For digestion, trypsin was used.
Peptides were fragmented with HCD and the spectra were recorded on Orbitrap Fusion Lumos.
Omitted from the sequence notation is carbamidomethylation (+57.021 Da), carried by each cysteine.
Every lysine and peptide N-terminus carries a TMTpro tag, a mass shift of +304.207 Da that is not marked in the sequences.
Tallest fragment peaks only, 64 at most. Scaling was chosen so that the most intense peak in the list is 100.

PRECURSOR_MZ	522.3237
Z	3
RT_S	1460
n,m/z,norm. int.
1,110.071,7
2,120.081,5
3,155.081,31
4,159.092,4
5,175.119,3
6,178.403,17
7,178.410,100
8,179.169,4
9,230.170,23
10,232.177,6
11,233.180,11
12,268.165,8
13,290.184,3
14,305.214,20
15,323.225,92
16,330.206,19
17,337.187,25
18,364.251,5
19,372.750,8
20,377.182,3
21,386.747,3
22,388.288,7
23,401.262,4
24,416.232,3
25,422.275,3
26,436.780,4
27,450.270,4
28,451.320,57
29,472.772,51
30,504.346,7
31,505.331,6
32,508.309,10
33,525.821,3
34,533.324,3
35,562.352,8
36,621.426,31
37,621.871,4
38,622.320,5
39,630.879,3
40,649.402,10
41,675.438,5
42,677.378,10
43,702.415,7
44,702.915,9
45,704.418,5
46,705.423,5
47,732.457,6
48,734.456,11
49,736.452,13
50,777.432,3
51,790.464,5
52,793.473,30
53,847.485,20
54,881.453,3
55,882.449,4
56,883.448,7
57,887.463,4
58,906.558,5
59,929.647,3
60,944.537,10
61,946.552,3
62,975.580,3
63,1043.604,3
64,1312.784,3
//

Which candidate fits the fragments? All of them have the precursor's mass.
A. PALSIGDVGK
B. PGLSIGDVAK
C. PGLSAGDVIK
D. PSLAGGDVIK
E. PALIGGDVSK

Option B, PGLSIGDVAK. b and y ions that find a matching peak: 1 for A, 7 for B, 2 for C, 1 for D and 1 for E.

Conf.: probable
Other contenders: PGISIGDVAK	unlikely
Explained peaks (top candidate): 451.320 -> y1 | 621.426 -> y3 | 736.452 -> y4 | 793.473 -> y5 | 906.558 -> y6 | 944.537 -> b7 | 1043.604 -> b8 | 504.346 -> y2-H2O | 505.331 -> y2-NH3 | 975.580 -> y7-H2O | 305.214 -> cleaved tag